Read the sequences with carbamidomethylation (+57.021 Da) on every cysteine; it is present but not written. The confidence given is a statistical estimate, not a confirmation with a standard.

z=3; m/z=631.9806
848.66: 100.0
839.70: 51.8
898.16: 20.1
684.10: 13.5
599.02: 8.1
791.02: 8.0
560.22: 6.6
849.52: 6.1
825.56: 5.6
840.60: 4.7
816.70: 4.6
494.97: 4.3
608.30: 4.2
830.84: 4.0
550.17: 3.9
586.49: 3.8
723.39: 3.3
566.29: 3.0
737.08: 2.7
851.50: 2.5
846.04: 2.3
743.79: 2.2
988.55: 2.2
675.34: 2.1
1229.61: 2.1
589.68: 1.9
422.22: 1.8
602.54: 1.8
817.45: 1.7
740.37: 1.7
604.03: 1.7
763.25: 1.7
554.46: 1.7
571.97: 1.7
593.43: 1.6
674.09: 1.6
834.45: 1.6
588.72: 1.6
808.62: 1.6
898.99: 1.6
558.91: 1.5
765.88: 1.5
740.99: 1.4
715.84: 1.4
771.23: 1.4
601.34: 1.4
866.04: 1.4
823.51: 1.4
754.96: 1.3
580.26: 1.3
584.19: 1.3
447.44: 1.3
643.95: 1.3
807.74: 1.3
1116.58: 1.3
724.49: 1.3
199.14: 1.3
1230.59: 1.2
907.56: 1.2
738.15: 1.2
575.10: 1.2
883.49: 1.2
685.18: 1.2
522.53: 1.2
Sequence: VVS[Formyl]TLHIQHQDWMSGK
ID confidence: 80%
Alternatives: VVST[Formyl]LHIQHQDWMSGK (10%)
Precursor neutral mass: 1892.920 Da
Fragment ions under the best match:
- y14++, 848.66
- y14-H2O++, 839.70
- y15++, 898.16
- y11++, 684.10
- y15+++, 599.02
- y13++, 791.02
- y8++, 494.97
- y5, 608.30
- b10++, 586.49
- y6, 723.39
- y14+++, 566.29
- b12++, 737.08
- y7, 851.50
- b14++, 846.04
- y8, 988.55
- y10, 1229.61
- y6 M+1, 724.49
- y10 M+1, 1230.59

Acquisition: Enzyme used for proteolysis: trypsin. Instrument: LTQ Orbitrap Elite. MS2 resolution: low (0.5 m/z tolerance).